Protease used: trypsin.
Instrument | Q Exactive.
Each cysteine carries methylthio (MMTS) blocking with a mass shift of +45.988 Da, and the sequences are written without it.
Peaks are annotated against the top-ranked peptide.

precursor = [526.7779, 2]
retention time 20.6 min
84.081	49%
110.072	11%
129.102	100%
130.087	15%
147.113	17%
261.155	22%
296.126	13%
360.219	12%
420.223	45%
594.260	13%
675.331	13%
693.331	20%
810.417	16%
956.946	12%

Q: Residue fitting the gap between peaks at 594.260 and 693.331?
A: Gap: 99.071 | Match: valine (V) | Residue mass: 99.068

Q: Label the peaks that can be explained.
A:
147.113 → y1+ +K
261.155 → y2+ +N
360.219 → y3+ +V
420.223 → y7++
594.260 → b5+
693.331 → b6+ +V
129.102 → y1-H2O+
130.087 → y1-NH3+
84.081 → immonium K-NH3
110.072 → immonium H

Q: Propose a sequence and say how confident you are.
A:
  VNHDQVVNK (prob. 99%)